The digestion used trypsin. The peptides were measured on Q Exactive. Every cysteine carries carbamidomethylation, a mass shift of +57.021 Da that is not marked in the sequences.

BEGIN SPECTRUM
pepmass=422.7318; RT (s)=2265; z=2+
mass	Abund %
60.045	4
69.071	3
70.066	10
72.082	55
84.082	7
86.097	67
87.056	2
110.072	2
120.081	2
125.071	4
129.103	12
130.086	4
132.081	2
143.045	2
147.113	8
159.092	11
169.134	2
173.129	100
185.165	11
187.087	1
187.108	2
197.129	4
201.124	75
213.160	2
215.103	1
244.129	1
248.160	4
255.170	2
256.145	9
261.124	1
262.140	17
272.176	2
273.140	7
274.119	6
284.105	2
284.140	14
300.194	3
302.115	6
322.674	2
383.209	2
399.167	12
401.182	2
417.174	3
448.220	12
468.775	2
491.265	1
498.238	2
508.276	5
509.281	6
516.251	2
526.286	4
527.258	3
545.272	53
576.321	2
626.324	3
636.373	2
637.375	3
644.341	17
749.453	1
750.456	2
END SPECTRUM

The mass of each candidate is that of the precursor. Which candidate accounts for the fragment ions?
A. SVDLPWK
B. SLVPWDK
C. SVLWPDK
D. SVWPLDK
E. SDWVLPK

Answer: B

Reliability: 99%
Fragment assignments:
147.113  y(1) +K
262.140  y(2) +D
448.220  y(3) +W
545.272  y(4) +P
273.140  y(4)^2
644.341  y(5) +V
322.674  y(5)^2
201.124  b(2) +SL
300.194  b(3) +V
129.103  y(1)-H2O
130.086  y(1)-NH3
244.129  y(2)-H2O
527.258  y(4)-H2O
60.045  a(1)
173.129  a(2)
169.134  internal-VP-CO
185.165  internal-LV-CO
197.129  internal-VP
213.160  internal-LV
256.145  internal-PW-CO
274.119  internal-WD-CO
284.140  internal-PW
302.115  internal-WD
383.209  internal-VPW
399.167  internal-PWD
498.238  internal-VPWD
70.066  P immonium
72.082  V immonium
84.082  K-NH3 immonium
86.097  L/I immonium
159.092  W immonium